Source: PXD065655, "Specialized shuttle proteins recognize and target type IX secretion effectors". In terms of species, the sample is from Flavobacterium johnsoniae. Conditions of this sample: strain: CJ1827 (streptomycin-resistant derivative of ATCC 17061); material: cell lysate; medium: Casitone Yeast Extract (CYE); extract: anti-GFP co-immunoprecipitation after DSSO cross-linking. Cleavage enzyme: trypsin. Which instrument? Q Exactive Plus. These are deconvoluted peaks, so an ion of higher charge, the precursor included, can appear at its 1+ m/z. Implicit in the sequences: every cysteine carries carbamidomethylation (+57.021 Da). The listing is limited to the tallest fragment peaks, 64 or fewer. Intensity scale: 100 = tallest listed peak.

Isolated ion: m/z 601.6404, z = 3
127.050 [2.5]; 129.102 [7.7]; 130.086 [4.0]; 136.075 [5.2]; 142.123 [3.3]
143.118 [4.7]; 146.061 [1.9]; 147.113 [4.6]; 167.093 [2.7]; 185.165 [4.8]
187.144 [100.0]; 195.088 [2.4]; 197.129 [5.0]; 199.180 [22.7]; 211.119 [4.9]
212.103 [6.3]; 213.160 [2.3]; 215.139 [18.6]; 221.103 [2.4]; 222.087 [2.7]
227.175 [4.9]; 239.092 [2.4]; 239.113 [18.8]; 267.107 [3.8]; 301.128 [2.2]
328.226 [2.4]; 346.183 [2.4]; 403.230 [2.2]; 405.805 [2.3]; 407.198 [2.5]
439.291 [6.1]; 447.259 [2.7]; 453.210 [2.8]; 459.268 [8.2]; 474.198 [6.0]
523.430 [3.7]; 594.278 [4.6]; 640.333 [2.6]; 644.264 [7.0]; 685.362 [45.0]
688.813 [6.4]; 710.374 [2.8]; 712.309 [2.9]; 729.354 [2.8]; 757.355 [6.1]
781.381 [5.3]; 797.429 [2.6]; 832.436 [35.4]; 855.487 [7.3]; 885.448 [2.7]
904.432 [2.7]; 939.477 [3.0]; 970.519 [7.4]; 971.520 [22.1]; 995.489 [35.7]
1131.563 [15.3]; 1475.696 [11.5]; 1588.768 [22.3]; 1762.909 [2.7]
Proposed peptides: no peptide assigned